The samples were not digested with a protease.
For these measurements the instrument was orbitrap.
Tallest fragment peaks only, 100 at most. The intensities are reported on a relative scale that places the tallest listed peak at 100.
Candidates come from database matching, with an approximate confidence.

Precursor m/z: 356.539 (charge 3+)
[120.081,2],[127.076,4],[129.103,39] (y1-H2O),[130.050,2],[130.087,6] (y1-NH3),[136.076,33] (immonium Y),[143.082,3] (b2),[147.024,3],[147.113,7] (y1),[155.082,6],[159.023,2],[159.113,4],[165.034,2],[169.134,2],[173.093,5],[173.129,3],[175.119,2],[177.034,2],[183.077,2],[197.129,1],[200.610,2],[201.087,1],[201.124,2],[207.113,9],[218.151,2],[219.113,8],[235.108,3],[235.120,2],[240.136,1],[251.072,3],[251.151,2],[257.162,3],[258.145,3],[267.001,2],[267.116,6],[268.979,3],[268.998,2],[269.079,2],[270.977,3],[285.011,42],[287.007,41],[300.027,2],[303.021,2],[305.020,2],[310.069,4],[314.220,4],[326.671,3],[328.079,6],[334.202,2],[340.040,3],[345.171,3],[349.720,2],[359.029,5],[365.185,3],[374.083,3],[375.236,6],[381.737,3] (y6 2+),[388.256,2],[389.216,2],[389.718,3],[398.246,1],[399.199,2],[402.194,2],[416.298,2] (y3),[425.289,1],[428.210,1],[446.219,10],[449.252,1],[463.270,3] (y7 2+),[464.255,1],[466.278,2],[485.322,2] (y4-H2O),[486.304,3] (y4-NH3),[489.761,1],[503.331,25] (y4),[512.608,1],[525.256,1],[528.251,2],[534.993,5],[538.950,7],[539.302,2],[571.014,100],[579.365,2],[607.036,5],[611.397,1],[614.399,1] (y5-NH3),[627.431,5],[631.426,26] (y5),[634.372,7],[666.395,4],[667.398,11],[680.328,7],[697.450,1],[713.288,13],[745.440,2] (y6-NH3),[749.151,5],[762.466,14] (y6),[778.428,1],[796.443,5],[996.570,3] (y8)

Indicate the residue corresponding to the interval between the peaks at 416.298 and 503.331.
For a gap of 87.033, the match is serine (S), with residue mass 87.032.

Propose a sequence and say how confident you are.
AAYMKSLRK, probability 99%
Probable second peptide in the scan: RMGTPHLQK (3+), giving b3 345.171, y3 388.256, b4 446.219, b6 680.328